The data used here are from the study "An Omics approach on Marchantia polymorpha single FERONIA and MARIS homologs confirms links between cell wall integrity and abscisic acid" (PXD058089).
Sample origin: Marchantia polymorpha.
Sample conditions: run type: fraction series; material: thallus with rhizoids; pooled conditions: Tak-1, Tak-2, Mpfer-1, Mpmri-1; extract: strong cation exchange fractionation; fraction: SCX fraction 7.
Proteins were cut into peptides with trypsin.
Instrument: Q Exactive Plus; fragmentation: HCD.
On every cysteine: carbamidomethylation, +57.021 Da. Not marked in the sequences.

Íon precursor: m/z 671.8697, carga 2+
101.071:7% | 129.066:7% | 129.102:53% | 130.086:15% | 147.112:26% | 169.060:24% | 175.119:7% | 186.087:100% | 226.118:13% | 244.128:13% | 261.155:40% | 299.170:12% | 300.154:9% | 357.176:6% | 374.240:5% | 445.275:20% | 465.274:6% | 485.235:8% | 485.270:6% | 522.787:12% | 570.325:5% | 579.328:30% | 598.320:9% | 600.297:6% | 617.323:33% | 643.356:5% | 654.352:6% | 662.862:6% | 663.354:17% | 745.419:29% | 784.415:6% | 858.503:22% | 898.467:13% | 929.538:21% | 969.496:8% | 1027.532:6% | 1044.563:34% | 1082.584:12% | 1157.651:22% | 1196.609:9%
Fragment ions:
147.112: y1
261.155: y2
374.240: y3
445.275: y4
617.323: y6
745.419: y7
858.503: y8
929.538: y9
465.274: y9 2+
1044.563: y10
522.787: y10 2+
1157.651: y11
579.328: y11 2+
643.356: y12 2+
186.087: b2
299.170: b3
485.235: b5
598.320: b6
898.467: b9
969.496: b10
1082.584: b11
129.102: y1-H2O
130.086: y1-NH3
244.128: y2-NH3
600.297: y6-NH3
1027.532: y10-NH3
570.325: y11-H2O 2+
169.060: b2-NH3
662.862: p-H2O 2+
663.354: p-NH3 2+
300.154: int. LDA
357.176: int. QLD
101.071: Imm-Q
ID: GQLDALKGDALNK (confidence 0.99)
Modified residues: none; Elemental formula: C57H99N17O20; Calculated mass: 1341.7252 Da; Mass error: -0.3 ppm; Backbone bonds with an ion: 11 of 12; Protein match: VHS domain-containing protein (AXG93_3005s1230, A0A176WLE0); Position in protein: 104-116; Measured neutral mass: 1341.725 Da; Stretches of unproven order: G8-D9